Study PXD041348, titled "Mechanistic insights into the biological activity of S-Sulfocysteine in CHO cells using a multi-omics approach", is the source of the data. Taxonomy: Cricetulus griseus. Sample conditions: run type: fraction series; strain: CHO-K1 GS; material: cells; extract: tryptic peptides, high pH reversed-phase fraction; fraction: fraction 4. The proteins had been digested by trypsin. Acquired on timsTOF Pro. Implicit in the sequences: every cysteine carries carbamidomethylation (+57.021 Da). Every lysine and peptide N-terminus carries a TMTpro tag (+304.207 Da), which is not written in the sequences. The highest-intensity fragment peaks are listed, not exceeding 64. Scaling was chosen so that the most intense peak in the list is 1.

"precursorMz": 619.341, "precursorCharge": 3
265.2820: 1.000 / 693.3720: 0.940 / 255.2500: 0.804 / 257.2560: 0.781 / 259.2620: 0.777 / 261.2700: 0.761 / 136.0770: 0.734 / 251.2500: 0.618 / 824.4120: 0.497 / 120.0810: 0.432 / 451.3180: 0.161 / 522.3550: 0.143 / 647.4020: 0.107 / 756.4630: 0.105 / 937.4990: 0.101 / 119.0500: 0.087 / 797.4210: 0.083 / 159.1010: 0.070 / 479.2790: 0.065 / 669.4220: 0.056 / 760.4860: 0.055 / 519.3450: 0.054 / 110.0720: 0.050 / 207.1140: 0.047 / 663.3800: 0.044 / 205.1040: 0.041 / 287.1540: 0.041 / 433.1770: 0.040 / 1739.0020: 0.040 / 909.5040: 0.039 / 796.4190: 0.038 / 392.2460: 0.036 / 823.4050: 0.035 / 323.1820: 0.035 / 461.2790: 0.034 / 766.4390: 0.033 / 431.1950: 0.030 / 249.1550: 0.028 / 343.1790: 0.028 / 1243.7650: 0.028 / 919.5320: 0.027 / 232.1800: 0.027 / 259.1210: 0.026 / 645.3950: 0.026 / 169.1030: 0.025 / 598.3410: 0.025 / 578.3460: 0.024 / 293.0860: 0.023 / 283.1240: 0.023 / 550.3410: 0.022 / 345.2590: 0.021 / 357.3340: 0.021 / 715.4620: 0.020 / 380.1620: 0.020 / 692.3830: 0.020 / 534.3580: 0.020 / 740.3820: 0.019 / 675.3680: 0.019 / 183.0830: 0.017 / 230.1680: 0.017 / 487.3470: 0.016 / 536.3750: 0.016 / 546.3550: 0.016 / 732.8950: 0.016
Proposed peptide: SSVDMLYSFAK (prob. 0.99)
Modifications: only the fixed ones | Elemental formula: C72[13C]14H136N14[15N]4O24S | Bonds covered: 10 of 10 | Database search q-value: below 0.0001 | Precursor neutral mass: 1855.001 Da | Order not fixed by the main ion series: none
Assigned peaks:
265.2820: 1.000 [none] / 693.3720: 0.940 [b4] / 255.2500: 0.804 [none] / 257.2560: 0.781 [none] / 259.2620: 0.777 [none] / 261.2700: 0.761 [none] / 136.0770: 0.734 [imm(Y)] / 251.2500: 0.618 [none] / 824.4120: 0.497 [b5] / 120.0810: 0.432 [imm(F)] / 451.3180: 0.161 [y1] / 522.3550: 0.143 [y2] / 647.4020: 0.107 [none] / 756.4630: 0.105 [y4] / 937.4990: 0.101 [b6] / 119.0500: 0.087 [none] / 797.4210: 0.083 [none] / 159.1010: 0.070 [none] / 479.2790: 0.065 [b2] / 669.4220: 0.056 [y3] / 760.4860: 0.055 [none] / 519.3450: 0.054 [none] / 110.0720: 0.050 [none] / 207.1140: 0.047 [none] / 663.3800: 0.044 [none] / 205.1040: 0.041 [none] / 287.1540: 0.041 [none] / 433.1770: 0.040 [internal SVDM] / 1739.0020: 0.040 [none] / 909.5040: 0.039 [a6] / 796.4190: 0.038 [a5] / 392.2460: 0.036 [b1] / 823.4050: 0.035 [none] / 323.1820: 0.035 [none] / 461.2790: 0.034 [none] / 766.4390: 0.033 [none] / 431.1950: 0.030 [none] / 249.1550: 0.028 [none] / 343.1790: 0.028 [none] / 1243.7650: 0.028 [none] / 919.5320: 0.027 [y5] / 232.1800: 0.027 [none] / 259.1210: 0.026 [none] / 645.3950: 0.026 [none] / 169.1030: 0.025 [none] / 598.3410: 0.025 [none] / 578.3460: 0.024 [b3] / 293.0860: 0.023 [none] / 283.1240: 0.023 [none] / 550.3410: 0.022 [none] / 345.2590: 0.021 [none] / 357.3340: 0.021 [none] / 715.4620: 0.020 [none] / 380.1620: 0.020 [none] / 692.3830: 0.020 [none] / 534.3580: 0.020 [none] / 740.3820: 0.019 [none] / 675.3680: 0.019 [b4-H2O] / 183.0830: 0.017 [none] / 230.1680: 0.017 [none] / 487.3470: 0.016 [none] / 536.3750: 0.016 [none] / 546.3550: 0.016 [none] / 732.8950: 0.016 [y10 2+]